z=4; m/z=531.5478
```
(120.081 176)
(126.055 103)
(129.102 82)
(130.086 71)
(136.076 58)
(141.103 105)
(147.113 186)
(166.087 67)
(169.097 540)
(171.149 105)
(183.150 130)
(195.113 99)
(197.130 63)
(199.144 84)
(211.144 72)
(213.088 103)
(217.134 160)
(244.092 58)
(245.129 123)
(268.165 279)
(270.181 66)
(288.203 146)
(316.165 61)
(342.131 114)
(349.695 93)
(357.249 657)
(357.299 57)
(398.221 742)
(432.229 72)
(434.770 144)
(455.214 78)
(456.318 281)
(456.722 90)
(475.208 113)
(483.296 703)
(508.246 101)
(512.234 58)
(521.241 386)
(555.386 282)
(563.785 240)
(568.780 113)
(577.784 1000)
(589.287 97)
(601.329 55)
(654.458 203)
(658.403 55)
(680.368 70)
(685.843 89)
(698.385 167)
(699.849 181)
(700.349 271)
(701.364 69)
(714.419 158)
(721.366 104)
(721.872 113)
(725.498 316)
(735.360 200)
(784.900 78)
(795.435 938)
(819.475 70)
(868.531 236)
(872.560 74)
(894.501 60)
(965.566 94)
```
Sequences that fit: {"GRTC[+57.0215]PKPDELPFAVVVPLK": "99%"}
Precursor error: +0.6 ppm | Share of listed intensity explained: 43% | Backbone bonds with an ion: 12 of 18 | Taxon: Rattus norvegicus | Observed mass: 2122.162 Da | Termini: one end was not made by the enzyme | Order not shown by the fragments: G1-C4, P5-K6, P7-D8, P17-L18
Peak assignments:
mz,ion
120.08,imm. F
129.10,y1-H2O
130.09,y1-NH3
147.11,y1
270.18,internal AVV
316.17,internal PFA
342.13,internal PDE
357.25,y3
455.21,internal PDEL
456.32,y4
456.72,b8++
475.21,b4
512.23,b9-H2O++
521.24,b9++
555.39,y5
568.78,b10-H2O++
577.78,b10++
654.46,y6
699.85,b12++
700.35,b6
725.50,y7
735.36,b13++
784.90,b14++
872.56,y8

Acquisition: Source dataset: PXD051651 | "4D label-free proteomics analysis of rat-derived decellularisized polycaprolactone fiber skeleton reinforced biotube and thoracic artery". The sample analysed here came from Rattus norvegicus. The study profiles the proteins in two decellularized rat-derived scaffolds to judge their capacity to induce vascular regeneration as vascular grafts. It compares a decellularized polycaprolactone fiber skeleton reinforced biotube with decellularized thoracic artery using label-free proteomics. Sample details: material: decellularized polycaprolactone fiber reinforced biotube. Proteolytic enzyme: trypsin. Spectra were acquired by HCD fragmentation; the instrument was Orbitrap Fusion.